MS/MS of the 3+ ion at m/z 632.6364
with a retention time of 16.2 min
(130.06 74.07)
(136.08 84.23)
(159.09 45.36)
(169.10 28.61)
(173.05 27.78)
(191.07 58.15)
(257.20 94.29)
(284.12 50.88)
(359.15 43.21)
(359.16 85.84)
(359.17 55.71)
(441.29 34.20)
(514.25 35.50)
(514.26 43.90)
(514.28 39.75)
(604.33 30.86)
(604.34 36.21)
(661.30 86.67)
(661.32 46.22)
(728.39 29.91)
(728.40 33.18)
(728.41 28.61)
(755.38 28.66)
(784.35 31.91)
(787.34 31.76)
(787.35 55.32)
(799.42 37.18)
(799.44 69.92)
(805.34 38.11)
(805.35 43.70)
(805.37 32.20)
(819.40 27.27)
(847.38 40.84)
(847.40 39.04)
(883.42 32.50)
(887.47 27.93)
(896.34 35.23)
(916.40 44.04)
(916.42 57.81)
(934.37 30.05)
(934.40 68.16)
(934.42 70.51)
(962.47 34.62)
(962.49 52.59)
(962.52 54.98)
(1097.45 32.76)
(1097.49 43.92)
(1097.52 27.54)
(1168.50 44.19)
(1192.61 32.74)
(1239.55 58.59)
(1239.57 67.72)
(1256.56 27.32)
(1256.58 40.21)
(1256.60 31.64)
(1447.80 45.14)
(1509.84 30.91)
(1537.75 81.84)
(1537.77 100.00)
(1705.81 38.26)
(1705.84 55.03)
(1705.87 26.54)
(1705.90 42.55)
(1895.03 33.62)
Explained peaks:
191.07,y2+
359.16,y4+
728.39,y8+
799.44,y9+
962.49,y10+
514.26,b4+
661.30,b5+
847.38,b6+
934.42,b7+
1097.49,b8+
1168.50,b9+
1239.55,b10+
1537.75,b13+
1705.84,b15+
173.05,y2-H2O+
916.40,b7-H2O+
284.12,int. PAD
136.08,Y immonium
159.09,W immonium
Peptide call: DRIEM[Oxidation]WSYAAKVAPADG (confidence 99%)
Mods: oxidation on M5
Error: -0.5 ppm
Backbone bonds with an ion: 9 of 16
Taxon: Homo sapiens
Neutral mass: 1894.887 Da
Order taken from the database: D1-E4, K11-A13, P14-A15, D16-G17

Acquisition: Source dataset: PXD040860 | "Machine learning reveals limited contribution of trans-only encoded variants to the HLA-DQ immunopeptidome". Sample origin: Homo sapiens. Peptides analyzed as is, no protease digest. Spectra were acquired on TripleTOF 5600.